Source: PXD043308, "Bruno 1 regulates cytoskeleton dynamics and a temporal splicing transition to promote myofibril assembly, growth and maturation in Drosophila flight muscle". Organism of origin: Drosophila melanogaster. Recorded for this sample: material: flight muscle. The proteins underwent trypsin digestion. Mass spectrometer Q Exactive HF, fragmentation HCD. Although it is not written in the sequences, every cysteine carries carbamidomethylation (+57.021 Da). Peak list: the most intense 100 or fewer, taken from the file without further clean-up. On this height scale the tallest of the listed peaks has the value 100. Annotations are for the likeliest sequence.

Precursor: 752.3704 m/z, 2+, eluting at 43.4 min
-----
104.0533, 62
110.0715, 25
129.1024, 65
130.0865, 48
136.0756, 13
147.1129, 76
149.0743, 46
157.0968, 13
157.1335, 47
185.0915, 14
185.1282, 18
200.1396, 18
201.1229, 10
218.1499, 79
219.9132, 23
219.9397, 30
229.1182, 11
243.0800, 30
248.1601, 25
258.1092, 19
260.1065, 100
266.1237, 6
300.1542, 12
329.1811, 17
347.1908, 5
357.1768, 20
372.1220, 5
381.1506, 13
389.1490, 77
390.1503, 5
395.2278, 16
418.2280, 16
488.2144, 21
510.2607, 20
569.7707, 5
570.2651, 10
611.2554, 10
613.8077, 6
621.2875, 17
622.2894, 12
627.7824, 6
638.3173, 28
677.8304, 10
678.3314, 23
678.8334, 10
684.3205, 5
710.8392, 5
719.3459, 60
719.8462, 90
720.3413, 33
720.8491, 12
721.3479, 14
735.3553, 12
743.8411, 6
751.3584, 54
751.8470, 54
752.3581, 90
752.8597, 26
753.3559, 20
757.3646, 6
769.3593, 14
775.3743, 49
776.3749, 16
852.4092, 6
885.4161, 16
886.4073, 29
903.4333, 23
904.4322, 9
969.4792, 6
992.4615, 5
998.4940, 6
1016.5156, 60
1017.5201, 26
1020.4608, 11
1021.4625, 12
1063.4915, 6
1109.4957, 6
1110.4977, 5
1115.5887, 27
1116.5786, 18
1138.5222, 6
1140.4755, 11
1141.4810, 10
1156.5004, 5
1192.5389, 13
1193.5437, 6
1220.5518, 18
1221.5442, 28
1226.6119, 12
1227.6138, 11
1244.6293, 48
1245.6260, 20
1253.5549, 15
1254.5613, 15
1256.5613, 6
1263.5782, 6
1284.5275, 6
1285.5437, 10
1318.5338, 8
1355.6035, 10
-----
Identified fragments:
ion	m/z
imm M	104.05
imm H	110.07
y1-H2O	129.10
y1-NH3	130.09
y1	147.11
internal EV-CO	201.12
internal EV	229.12
b2-NH3	243.08
y2	248.16
internal QE	258.11
b2	260.11
internal QH	266.12
internal QEV	357.18
b3-NH3	372.12
internal HQD	381.15
b3	389.15
b3 isotope	390.15
y3	395.23
b4	488.21
y4	510.26
y10-H2O²⁺	613.81
y5-NH3	621.29
y5-NH3 isotope	622.29
y5	638.32
y11-H2O²⁺	677.83
y11-NH3²⁺	678.33
y11-NH3²⁺ isotope	678.83
precursor-NH3²⁺	743.84
y6-H2O	757.36
y6	775.37
y6 isotope	776.37
y7-H2O	885.42
y7-NH3	886.41
y7	903.43
y7 isotope	904.43
y8-H2O	998.49
y8	1016.52
y8 isotope	1017.52
b9	1109.50
b9 isotope	1110.50
y9	1115.59
y10-H2O	1226.61
y10-H2O isotope	1227.61
y10	1244.63
y10 isotope	1245.63
b10	1256.56
Match: MQEVLQHQDFTK
Reliability: 99%
PTMs: none | Theoretical neutral mass: 1502.7188 Da | Intensity explained: 51% | Bond coverage: 10 of 11 | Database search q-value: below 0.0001 | Protein match: AT21416p (Past1, Q8T8W3) | Species: Drosophila melanogaster | Neutral mass: 1502.726 Da | Order not fixed by the main ion series: M1-Q2